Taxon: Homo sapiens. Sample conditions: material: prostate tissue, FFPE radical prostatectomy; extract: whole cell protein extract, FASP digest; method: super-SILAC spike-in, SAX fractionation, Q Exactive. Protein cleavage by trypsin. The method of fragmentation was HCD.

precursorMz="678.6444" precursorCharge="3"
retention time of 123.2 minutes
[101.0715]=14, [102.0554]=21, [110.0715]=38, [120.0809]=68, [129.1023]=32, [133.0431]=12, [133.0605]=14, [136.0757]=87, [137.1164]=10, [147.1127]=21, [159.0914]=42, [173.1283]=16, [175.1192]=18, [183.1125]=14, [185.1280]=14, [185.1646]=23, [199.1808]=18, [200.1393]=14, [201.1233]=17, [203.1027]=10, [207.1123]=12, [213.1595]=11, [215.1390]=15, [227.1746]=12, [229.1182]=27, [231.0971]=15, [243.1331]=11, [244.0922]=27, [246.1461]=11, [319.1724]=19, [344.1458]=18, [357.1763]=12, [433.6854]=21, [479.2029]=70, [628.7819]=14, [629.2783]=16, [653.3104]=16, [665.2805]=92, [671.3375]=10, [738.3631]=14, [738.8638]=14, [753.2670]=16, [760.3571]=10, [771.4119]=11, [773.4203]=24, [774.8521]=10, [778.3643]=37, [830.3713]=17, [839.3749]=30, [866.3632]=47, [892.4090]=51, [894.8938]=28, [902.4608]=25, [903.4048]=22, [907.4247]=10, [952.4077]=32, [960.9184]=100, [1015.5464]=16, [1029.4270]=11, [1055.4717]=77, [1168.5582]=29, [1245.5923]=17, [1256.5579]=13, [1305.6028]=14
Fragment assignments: 175.1192 is y1; 319.1724 is y3; 479.2029 is y4; 665.2805 is y5; 778.3643 is y6; 892.4090 is y7; 1055.4717 is y8; 1168.5582 is y9; 653.3104 is y10(2+); 774.8521 is y12(2+); 839.3749 is y13(2+); 903.4048 is y14(2+); 960.9184 is y15(2+); 229.1182 is b2; 357.1763 is b3; 866.3632 is b7; 433.6854 is b7(2+); 1256.5579 is b10; 628.7819 is b10(2+); 231.0971 is y4-H2O(2+); 760.3571 is y6-H2O; 830.3713 is y13-H2O(2+); 894.8938 is y14-NH3(2+); 952.4077 is y15-NH3(2+); 201.1233 is a2; 244.0922 is internal N(+0.98)Q; 101.0715 is Q immonium; 102.0554 is E immonium; 110.0715 is H immonium; 133.0431 is C(cam) immonium; 136.0757 is Y immonium; 159.0914 is W immonium; 629.2783 is b10(2+) M+1
Peptide: LN(+0.98)QENEHIYNLWC(+57.02)SGR
P(correct): 99%
Modifications: deamidation on N2 and carbamidomethylation on C13
Precursor mass error: +2.6 ppm
Share of listed intensity explained: 67%
Bond coverage: 13 of 15
Observed mass: 2032.911 Da
Residues whose order the peaks leave open: N5-E6, S14-G15